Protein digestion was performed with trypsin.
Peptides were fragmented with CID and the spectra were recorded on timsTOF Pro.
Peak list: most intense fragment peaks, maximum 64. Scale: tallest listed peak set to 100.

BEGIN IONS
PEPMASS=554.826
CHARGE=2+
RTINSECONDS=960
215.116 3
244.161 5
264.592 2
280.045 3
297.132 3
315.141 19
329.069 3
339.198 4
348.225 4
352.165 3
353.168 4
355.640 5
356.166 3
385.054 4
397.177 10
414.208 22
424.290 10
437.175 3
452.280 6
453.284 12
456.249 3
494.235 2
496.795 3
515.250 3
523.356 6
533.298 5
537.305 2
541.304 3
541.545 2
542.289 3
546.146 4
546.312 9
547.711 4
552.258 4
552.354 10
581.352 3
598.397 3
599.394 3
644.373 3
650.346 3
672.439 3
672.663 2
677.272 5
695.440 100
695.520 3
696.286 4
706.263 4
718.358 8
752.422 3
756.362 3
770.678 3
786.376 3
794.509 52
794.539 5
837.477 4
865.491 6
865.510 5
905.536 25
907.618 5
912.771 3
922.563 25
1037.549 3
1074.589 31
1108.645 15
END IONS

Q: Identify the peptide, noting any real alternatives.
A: WQVPGIALPK 99%

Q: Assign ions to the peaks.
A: y2 244.161, y6 598.397, y7 695.440, y7 2+ 348.225, y8 794.509, y9 922.563, b2 315.141, b3 414.208, b7 752.422, b8 865.491, y6-NH3 581.352, y9-NH3 905.536, y9-NH3 2+ 453.284, b2-H2O 297.132, b4-NH3 494.235, p-NH3 2+ 546.312, p 1108.645, internal-PGIA 339.198

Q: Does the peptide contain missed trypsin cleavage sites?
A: It has none.